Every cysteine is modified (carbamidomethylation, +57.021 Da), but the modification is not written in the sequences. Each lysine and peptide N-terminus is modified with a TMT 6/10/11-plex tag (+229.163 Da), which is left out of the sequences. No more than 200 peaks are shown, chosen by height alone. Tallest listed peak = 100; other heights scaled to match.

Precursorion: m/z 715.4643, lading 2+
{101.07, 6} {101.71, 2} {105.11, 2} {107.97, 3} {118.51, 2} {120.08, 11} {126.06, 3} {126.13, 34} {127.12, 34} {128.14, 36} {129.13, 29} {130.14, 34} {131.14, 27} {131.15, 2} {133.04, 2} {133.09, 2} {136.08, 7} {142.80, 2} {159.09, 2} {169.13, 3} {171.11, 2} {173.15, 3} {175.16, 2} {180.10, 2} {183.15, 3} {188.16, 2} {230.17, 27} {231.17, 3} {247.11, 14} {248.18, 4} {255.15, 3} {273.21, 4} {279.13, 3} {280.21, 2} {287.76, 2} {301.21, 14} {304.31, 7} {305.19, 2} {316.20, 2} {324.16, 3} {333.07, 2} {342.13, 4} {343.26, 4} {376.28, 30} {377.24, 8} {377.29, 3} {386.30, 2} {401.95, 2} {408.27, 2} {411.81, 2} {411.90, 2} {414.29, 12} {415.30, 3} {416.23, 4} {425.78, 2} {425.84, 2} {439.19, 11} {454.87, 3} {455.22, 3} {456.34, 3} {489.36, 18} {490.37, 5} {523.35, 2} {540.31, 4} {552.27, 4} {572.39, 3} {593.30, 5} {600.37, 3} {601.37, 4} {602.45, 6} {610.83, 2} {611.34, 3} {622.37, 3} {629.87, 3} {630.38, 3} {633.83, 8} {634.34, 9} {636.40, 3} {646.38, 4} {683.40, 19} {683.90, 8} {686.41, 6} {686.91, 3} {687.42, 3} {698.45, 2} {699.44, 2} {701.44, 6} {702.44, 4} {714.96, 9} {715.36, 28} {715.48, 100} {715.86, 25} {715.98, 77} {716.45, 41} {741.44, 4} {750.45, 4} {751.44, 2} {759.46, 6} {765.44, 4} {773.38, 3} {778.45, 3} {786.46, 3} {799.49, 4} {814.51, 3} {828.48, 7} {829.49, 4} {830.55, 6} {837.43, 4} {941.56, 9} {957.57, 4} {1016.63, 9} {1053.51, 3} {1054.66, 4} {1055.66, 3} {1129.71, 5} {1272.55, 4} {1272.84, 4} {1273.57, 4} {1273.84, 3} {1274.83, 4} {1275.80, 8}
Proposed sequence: AIWDLILK
Confidence: secure
Close rivals: none close
Chemical formula: C64[13C]8H118N12[15N]2O15 | Precursor error: +2.1 ppm | Share of listed intensity explained: 37% | Cleavages seen: 6 of 7 | Protein match: ATP-binding cassette sub-family A member 2 (Abca2, Q9ESR9) | Location: 1160-1167 | Neutral mass: 1428.914 Da | Order taken from the database: D4-L5
Labelled peaks:
126.13  reporter ion
127.12  reporter ion
128.14  reporter ion
129.13  reporter ion
130.14  reporter ion
131.14  reporter ion
131.15  reporter ion
159.09  immonium W
230.17  tag ion
231.17  tag ion isotope
273.21  a1
301.21  b1
376.28  y1
386.30  a2
414.29  b2
415.30  b2 isotope
489.36  y2
600.37  b3
602.45  y3
828.48  b5
829.49  b5 isotope
830.55  y5
941.56  b6
1016.63  y6
1054.66  b7
1055.66  b7 isotope
1129.71  y7

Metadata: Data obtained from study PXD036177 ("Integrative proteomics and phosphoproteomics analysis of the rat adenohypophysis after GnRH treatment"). Sample origin: Rattus norvegicus. Experimental condition: material: adenohypophysis; multiplexed conditions: negative control and GnRH (gonadorelin) treated. Peptides were produced with trypsin as the protease. For these measurements the instrument was Q Exactive HF and fragmentation was done by HCD.